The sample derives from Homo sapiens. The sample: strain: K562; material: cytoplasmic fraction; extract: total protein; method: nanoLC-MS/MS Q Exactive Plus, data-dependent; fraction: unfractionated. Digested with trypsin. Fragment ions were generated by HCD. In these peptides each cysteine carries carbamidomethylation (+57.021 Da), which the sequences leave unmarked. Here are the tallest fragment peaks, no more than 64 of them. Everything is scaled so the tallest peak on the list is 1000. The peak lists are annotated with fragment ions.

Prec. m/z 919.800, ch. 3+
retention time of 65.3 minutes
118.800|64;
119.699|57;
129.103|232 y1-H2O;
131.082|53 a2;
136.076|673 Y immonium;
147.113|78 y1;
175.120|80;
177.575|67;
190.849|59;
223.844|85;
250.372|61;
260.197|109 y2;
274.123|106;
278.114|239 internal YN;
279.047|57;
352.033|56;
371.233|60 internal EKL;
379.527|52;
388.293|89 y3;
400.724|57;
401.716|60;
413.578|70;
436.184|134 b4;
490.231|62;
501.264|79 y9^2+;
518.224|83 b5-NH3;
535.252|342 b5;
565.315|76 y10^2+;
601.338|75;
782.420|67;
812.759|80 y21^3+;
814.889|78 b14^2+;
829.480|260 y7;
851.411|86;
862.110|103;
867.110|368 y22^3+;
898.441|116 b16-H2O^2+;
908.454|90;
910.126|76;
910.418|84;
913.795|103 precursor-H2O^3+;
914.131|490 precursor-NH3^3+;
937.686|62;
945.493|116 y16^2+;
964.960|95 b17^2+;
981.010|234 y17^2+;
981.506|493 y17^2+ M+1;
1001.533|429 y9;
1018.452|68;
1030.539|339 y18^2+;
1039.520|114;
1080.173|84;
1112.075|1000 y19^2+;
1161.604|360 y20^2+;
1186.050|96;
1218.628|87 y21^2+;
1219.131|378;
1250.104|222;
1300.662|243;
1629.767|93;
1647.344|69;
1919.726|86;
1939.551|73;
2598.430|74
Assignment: SAYNVYVAERFQEAKGDSPQEKLK
ID confidence: 0.99
Mods: none | Monoisotopic mass: 2756.3770 Da | Intensity explained: 68% | Bond coverage: 13 of 23 | Species: Homo sapiens